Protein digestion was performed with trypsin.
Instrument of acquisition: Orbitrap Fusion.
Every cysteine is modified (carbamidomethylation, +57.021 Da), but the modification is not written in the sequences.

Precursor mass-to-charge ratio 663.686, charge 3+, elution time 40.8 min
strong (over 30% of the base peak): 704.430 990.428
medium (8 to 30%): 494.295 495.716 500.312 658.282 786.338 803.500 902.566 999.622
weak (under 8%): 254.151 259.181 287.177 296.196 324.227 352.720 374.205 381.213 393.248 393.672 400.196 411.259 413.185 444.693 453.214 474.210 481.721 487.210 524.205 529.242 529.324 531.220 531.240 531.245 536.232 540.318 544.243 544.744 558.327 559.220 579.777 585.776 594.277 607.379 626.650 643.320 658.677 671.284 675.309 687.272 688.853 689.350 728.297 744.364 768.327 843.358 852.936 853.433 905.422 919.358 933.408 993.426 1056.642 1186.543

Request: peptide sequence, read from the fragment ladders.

With m/z 663.686 and charge 3+, the precursor has a neutral mass of 1988.036 Da.

y ladder from the C-terminus, baseline water + proton = 19.018:
y(n) 381.213: +362.195 = residues left unassigned
y(n) 494.295: +113.082 = L/I
y(n) 607.379: +113.084 = L/I
y(n) 704.430: +97.051 = P
y(n) 803.500: +99.070 = V
y(n) 902.566: +99.066 = V
y(n) 999.622: +97.056 = P
y(n) 1056.642: +57.020 = G
Mass difference, last y ion to MH+: 932.40 = residues left unassigned

We read the b series from the N-terminus, starting from a proton (1.007):
b(n) 400.196: +399.189 = residues left unassigned
b(n) 529.242: +129.046 = E
b(n) 658.282: +129.040 = E
b(n) 786.338: +128.056 = Q
b(n) 933.408: +147.070 = F
b(n) 990.428: +57.020 = G
b(n) 1186.543: +196.115 = tentatively P + V, order unknown

Partial sequence: [gap 399.189]EEQFGPVVPLL[gap 362.195]. L = Leu or Ile.

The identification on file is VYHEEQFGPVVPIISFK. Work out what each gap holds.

VYH weighs 399.191, for the gap of 399.189.
SFK weighs 362.195, for the gap of 362.195.
Total: 1988.041 Da calculated, 1988.036 Da from the precursor.

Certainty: very high
Peak labels:
704.430: y6
990.428: b8
803.500: y7
786.338: b6
999.622: y9
495.716: b8^2+
658.282: b5
494.295: y4
500.312: y9^2+
902.566: y8
933.408: b7
381.213: y3
1056.642: y10
607.379: y5
352.720: y6^2+
529.242: b4
1186.543: b10
324.227: internal PII
487.210: b8-17^2+
411.259: internal PIIS
393.672: b6^2+
393.248: y7-18^2+
558.327: internal PIISF
254.151: internal GPV
768.327: b6-18
400.196: b3
296.196: internal PVV
544.243: b9^2+
524.205: internal HEEQ
643.320: b11^2+